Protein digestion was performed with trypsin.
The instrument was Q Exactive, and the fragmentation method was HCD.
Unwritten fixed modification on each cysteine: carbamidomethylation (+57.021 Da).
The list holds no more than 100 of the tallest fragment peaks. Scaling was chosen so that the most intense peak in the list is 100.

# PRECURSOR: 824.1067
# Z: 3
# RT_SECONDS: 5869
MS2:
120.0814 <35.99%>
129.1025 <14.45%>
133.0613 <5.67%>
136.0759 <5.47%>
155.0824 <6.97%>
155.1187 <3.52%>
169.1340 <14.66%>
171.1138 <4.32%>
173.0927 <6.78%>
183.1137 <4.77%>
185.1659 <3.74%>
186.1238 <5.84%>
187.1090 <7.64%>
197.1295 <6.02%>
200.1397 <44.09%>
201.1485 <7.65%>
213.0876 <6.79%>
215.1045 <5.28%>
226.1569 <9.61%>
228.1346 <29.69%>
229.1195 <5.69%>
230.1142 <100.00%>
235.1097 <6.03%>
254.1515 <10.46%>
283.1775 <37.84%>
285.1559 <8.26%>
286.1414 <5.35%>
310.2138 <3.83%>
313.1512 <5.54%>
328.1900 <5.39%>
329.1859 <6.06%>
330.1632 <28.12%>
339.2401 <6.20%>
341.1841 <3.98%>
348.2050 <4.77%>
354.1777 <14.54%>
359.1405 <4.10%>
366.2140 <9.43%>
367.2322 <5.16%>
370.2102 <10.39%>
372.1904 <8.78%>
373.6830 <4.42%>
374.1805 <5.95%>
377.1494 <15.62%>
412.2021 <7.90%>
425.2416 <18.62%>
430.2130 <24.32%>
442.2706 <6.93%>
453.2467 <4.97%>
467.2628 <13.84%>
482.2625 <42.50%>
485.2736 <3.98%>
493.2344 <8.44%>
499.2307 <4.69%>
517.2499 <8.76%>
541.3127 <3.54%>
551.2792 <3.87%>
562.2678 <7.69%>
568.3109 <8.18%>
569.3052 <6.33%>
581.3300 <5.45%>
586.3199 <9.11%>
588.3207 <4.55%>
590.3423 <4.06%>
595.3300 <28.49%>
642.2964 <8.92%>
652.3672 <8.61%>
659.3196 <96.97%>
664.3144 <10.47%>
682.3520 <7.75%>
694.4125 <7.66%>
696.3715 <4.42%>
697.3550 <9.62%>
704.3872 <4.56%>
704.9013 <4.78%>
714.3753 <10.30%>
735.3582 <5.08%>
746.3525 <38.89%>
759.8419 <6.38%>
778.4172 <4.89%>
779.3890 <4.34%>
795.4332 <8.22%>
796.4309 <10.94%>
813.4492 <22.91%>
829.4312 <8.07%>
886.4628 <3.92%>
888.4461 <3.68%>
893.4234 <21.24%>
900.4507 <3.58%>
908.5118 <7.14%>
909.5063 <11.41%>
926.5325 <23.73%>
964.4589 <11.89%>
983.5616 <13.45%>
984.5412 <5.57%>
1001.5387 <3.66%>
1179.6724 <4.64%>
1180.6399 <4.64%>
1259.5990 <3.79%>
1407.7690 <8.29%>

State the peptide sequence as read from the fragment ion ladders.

Precursor: m/z 824.1067; charge: 3+; neutral mass: 2469.298 Da.

y series, read from the C-terminus, beginning at water plus a proton (19.018):
y1 133.0613: +114.0435 = N
y2 230.1142: +97.0529 = P
y3 377.1494: +147.0352 = M(+15.99)
y5 562.2678: +185.1184 = a gap that could be G + K
y6 659.3196: +97.0518 = P
y7 746.3525: +87.0329 = S
y8 893.4234: +147.0709 = F
y9 964.4589: +71.0355 = A
Spacing between the final y ion and MH+: 1505.85 = a stretch of undetermined residues

With a proton (1.007) as the starting point, the b ladder from the N-terminus reads:
b2 228.1346: +227.1273 = a gap that could be A + R, or L/I + N, or Q + V
b3 285.1559: +57.0213 = G
b4 372.1904: +87.0345 = S
b5 485.2736: +113.0832 = L/I
b6 586.3199: +101.0463 = T
b7 714.3753: +128.0554 = Q
b8 813.4492: +99.0739 = V
b9 926.5325: +113.0833 = L/I
b10 983.5616: +57.0291 = G
b12 1179.6724: +196.1108 = a gap that could be P + V

The complement of y 964.4589 lies 327.18 from b 1179.6724: a stretch of undetermined residues

These singly charged ions give only part of the sequence: [227.1273 Da]GSLTQVLG[196.1108 Da][327.18 Da]AFSP[185.1184 Da]M[Oxidation]PN. L = Leu or Ile.

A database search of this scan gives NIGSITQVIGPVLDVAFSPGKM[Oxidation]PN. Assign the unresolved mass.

Gap 227.1273 -> NI (227.127)
Gap 196.1108 -> PV (196.121)
Gap 327.18 -> LDV (327.179)
Gap 185.1184 -> GK (185.116)
The whole peptide comes to 2469.294 Da, against 2469.298 measured.

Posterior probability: 0.99
Annotated peaks: {"y2": 230.1142, "y6": 659.3196, "a2": 200.1397, "y7": 746.3525, "internal PGK": 283.1775, "immonium F": 120.0814, "b2": 228.1346, "y6^2": 330.1632, "internal PGKM[Oxidation]": 430.2130, "b9": 926.5325, "b8": 813.4492, "y8": 893.4234, "internal PVLD": 425.2416, "y3": 377.1494, "internal PV-28": 169.1340, "b4-18": 354.1777, "b5-18": 467.2628, "b10": 983.5616, "y9": 964.4589, "b9-17": 909.5063, "b8-17": 796.4309, "internal GPV": 254.1515, "internal SPGK": 370.2102, "b7": 714.3753, "b7-17": 697.3550, "b6": 586.3199, "y6-17": 642.2964, "b4": 372.1904, "b3": 285.1559, "b8-18": 795.4332, "b6-18": 568.3109, "y16^2": 829.4312, "y7-64": 682.3520, "y5": 562.2678, "internal DV-28": 187.1090, "b9-18": 908.5118, "internal GP": 155.0824, "internal ITQV": 442.2706, "y2-17": 213.0876, "internal FS": 235.1097, "internal PV": 197.1295, "internal GK": 186.1238, "internal LD": 229.1195, "y1": 133.0613, "y3-64": 313.1512, "internal VLD": 328.1900, "internal DVA": 286.1414, "internal DV": 215.1045, "internal VIGP": 367.2322, "b12": 1179.6724, "y7^2": 373.6830, "b7-18": 696.3715, "internal IG": 171.1138, "y3-18": 359.1405, "b5": 485.2736, "internal PVL": 310.2138}